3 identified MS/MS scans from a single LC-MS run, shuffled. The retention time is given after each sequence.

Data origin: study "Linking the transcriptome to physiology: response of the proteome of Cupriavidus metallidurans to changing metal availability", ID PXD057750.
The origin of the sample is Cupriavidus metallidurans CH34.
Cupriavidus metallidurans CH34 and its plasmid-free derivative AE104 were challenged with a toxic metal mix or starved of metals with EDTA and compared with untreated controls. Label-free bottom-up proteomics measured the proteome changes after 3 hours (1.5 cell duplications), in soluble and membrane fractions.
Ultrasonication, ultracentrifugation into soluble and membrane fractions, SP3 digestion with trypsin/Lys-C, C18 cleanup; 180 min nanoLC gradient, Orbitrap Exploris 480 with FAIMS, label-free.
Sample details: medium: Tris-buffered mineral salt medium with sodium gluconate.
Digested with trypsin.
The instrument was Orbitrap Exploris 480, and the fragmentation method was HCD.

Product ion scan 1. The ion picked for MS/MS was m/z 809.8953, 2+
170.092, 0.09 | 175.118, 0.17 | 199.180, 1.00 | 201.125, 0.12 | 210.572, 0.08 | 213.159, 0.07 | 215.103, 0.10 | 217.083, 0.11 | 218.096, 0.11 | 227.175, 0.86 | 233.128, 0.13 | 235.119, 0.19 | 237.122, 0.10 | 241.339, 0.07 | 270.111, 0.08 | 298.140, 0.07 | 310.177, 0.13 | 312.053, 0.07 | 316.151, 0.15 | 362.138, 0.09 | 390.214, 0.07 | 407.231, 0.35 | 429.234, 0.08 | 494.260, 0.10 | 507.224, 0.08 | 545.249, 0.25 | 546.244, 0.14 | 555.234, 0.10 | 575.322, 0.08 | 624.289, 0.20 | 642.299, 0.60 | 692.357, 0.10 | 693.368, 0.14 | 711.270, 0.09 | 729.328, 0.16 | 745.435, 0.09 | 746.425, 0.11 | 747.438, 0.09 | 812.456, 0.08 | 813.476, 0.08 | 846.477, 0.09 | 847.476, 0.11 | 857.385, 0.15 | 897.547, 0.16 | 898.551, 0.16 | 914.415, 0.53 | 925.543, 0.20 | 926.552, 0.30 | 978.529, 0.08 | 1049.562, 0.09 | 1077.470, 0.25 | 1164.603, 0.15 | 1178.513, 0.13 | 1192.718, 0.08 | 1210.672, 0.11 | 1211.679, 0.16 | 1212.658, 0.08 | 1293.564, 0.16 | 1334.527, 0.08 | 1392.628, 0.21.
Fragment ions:
mz,ion
237.12,y2 +AF
545.25,y6
642.30,y7 +P
729.33,y8 +S
857.39,y10 +GA
914.42,y11 +G
1077.47,y12 +Y
1178.51,y13 +T
1293.56,y14 +D
1392.63,y15 +V
227.18,b2 +II
199.18,a2
213.16,int IV
215.10,int VD
217.08,int DT
235.12,int PH
298.14,int VDT-18
316.15,int VDT
429.23,int IVDT
Top hit: IIVDTYGGASPHGGGAF (99%)
tR = 75.2 min

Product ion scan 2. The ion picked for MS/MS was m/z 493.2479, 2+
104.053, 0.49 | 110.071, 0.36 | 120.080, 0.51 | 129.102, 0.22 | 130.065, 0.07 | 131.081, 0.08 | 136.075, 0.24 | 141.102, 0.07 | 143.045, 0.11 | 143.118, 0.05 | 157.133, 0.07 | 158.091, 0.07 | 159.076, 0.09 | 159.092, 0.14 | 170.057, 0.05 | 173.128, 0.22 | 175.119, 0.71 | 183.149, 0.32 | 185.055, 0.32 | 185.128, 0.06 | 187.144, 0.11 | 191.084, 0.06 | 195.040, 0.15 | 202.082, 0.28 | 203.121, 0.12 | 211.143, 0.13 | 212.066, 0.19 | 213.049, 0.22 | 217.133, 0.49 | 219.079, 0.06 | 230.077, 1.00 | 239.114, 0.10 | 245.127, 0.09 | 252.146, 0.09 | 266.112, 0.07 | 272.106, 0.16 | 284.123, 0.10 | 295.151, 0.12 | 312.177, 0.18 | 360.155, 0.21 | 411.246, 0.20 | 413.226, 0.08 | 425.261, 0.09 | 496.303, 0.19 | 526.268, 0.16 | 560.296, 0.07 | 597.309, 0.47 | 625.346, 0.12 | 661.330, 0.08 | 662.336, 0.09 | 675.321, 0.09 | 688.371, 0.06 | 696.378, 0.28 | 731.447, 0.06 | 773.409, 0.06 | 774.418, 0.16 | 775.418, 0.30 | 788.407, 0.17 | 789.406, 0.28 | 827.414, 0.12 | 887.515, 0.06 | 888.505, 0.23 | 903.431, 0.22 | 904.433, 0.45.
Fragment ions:
mz,ion
175.12,y1 +R
312.18,y2 +H
411.25,y3 +V
526.27,y4 +D
597.31,y5 +A
696.38,y6 +V
827.41,y7 +M
159.08,b2 +AS
158.09,y1-17
295.15,y2-17
272.11,b3-18
131.08,a2
104.05,imm M
110.07,imm H
Top hit: ASMVADVHR (99%)
tR = 71.5 min

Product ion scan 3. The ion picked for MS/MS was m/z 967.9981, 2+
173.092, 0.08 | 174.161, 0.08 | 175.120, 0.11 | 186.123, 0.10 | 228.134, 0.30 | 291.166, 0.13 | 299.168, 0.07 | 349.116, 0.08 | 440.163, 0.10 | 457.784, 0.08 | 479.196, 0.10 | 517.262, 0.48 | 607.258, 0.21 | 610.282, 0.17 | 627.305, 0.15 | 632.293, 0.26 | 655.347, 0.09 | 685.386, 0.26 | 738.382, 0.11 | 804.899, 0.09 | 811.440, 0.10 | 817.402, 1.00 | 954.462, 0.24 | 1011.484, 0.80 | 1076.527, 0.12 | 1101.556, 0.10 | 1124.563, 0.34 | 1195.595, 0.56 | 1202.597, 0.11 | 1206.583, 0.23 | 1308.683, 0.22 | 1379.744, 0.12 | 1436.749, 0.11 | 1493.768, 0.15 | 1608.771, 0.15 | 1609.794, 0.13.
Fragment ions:
mz,ion
175.12,y1 +R
479.20,y4 +SGC[Carbamidomethyl]
607.26,y6 +GA
817.40,y8 +PI
954.46,y9 +H
1011.48,y10 +G
1124.56,y11 +I
1195.60,y12 +A
1308.68,y13 +I
1379.74,y14 +A
1436.75,y15 +G
1493.77,y16 +G
1608.77,y17 +N[Deamidated]
804.90,y17^2
228.13,b2 +IN
627.31,b7
811.44,b9 +IA
738.38,y16-18^2
610.28,b7-17
1101.56,b12-17
Top hit: INVN[Deamidated]GGAIAIGHPIGASGC[Carbamidomethyl]R (99%)
tR = 72.9 min